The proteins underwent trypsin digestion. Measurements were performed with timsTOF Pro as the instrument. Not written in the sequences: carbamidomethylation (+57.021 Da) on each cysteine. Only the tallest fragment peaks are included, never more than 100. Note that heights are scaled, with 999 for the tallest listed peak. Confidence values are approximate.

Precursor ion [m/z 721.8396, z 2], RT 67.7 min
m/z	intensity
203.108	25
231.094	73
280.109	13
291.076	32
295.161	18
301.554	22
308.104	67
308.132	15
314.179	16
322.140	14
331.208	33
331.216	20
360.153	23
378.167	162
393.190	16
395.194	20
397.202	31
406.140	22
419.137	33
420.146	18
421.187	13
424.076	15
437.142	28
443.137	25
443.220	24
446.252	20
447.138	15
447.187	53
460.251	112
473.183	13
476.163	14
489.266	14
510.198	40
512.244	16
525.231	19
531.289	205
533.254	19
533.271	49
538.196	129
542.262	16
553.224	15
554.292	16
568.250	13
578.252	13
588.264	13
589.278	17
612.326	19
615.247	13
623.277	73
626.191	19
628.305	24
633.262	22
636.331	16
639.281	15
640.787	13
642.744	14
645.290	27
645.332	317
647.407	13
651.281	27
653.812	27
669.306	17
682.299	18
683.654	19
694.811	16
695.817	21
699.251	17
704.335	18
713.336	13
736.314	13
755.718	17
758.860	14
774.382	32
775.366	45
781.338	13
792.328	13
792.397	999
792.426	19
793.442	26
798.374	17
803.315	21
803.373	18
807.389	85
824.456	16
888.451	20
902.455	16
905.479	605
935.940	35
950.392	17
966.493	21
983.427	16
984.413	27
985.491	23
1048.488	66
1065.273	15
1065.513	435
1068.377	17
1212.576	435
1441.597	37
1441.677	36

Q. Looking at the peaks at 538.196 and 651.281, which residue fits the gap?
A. With a residue mass of 113.084, leucine or isoleucine (L/I) matches the gap of 113.085.

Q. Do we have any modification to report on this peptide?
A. No modification to report.

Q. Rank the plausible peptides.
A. TEFCIFNAEVGR, 99%

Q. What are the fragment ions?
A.
y7 792.397
y8 905.479
y9 1065.513
y10 1212.576
y6 645.332
y5 531.289
b3 378.167
b4 538.196
y4 460.251
b2 231.094
int FC 308.104
y9-NH3 1048.488
y7-NH3 775.366
a4 510.198
y3 331.208
y7-H2O 774.382
b5 651.281
y6-NH3 628.305
y4-NH3 443.220
b3-H2O 360.153
b5-H2O 633.262
y8-NH3 888.451
y9²⁺ 533.254
b8 983.427
y3-NH3 314.179
int FC-CO 280.109
int FCI 421.187
p-NH3²⁺ 713.336

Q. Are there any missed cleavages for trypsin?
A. No site was missed.